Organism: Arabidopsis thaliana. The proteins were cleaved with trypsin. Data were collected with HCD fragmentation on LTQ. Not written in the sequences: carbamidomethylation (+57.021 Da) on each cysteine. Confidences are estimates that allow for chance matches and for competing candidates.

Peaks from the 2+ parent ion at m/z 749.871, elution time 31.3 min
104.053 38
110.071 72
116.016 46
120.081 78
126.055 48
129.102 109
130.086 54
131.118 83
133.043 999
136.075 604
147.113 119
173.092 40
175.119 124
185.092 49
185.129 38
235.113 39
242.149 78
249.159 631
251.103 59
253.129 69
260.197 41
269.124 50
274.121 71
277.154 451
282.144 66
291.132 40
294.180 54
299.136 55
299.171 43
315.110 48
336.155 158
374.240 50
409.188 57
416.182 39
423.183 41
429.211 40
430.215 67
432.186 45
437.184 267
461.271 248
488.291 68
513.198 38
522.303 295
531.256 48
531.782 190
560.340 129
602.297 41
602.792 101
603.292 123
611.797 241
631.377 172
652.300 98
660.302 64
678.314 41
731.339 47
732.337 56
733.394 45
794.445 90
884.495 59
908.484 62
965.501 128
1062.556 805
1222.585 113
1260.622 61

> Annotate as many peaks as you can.
imm(C(cam)) (133.043), y11 (1062.556), a2 (249.159), imm(Y) (136.075), b2 (277.154), b3 (437.184), y5 (461.271), y12++ (611.797), y11++ (531.782), y7 (631.377), y6 (560.340), y10 (965.501), y12-H2O++ iso1 (603.292), y1 (147.113), y12 (1222.585), y1-H2O (129.102), y12-H2O++ (602.792), y8 (794.445), int LC (274.121), y9 (908.484), a3 (409.188), y1-NH3 (130.086), y4 (374.240), int PGN (269.124), int CPG (315.110), int PGNY (432.186), int PGNYAV (602.297), y2 (260.197)

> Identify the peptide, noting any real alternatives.
YLCPGNYAVSGGLK (firm, 99%)

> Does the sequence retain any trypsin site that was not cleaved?
The peptide contains none.